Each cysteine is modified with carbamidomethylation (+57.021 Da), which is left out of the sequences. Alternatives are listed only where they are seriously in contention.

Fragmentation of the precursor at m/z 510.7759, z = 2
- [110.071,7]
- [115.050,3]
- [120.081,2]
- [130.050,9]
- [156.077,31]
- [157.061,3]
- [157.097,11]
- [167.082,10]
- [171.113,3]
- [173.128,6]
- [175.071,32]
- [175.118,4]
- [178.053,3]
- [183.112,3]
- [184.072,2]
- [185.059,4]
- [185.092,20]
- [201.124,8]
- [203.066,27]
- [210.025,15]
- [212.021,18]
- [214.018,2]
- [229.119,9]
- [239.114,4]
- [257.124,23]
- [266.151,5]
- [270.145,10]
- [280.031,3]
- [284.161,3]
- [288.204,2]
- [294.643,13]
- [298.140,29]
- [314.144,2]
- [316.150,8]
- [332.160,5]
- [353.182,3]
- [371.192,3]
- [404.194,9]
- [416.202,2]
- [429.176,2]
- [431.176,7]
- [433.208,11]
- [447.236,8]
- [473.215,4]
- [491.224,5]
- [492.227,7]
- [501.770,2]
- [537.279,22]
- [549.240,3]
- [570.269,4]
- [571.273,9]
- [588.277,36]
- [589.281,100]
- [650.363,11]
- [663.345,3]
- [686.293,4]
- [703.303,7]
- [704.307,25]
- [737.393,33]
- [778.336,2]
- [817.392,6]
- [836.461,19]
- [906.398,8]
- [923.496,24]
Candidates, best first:
* PSVSLGAAYR - 99%
Calculated mass: 1019.5400 Da; Cleavages seen: 6 of 9; From protein: RNA-binding protein 14 (RBM14, Q96PK6); Protein positions: 241-250; Protein's organism: Homo sapiens; Specificity: one end was not made by the enzyme; Order not fixed by the main ion series: G6-Y9
Annotation: a2 157.097, b2-H2O 167.082, y1 175.118, b2 185.092, b3-H2O 266.151, b3 284.161, b4-H2O 353.182, b4 371.192, p-H2O++ 501.770, y5 537.279, y6 650.363, y7 737.393, y8 836.461, y9 923.496

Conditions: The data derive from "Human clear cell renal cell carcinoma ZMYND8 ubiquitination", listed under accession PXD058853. In terms of species, the sample is from Homo sapiens. Digestion of the proteins employed trypsin. Source instrument: LTQ Orbitrap Elite. Fragment peaks have been charge-reduced to 1+ wherever their charge could be determined.